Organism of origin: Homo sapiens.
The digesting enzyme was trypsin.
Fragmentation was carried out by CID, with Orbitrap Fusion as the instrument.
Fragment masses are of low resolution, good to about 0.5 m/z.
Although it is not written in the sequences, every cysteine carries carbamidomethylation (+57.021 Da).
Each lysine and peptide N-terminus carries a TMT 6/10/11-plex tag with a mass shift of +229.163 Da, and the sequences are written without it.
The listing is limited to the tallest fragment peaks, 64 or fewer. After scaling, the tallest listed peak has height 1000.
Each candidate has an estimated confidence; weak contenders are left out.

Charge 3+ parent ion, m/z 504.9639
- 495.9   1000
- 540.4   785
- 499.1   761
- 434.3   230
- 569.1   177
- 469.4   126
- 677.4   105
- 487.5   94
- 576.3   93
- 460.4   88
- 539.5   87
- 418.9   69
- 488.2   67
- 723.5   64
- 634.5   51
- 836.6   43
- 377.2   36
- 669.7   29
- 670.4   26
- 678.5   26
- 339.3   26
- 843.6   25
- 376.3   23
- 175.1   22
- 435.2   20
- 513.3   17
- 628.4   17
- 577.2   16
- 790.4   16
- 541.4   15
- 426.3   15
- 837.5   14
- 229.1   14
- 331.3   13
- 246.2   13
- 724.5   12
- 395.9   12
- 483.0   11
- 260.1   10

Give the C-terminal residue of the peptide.
Arginine, written R.

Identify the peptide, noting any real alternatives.
PVSPLLTAAGMAR (99%)

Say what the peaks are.
495.9	b8-H2O(2+)
540.4	b9(2+)
499.1	precursor-H2O(3+)
434.3	y4
569.1	b10(2+)
469.4	b7(2+)
677.4	y7
576.3	y6
460.4	b7-H2O(2+)
418.9	b6(2+)
488.2	y5-NH3
723.5	b5
634.5	b11(2+)
836.6	b6
377.2	y3
669.7	b12(2+)
678.5	y7 M+1
339.3	y7(2+)
175.1	y1
435.2	y4 M+1
577.2	y6 M+1
790.4	y8
426.3	b2
837.5	b6 M+1
724.5	b5 M+1

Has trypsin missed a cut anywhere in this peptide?
The peptide contains none.

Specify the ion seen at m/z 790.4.
m/z 790.4 is assigned as y8, that is, the last 8 residues (LTAAGMAR), charge 1+.

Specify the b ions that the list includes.
b2, b5, b6, b7, b9, b10, b11 and b12.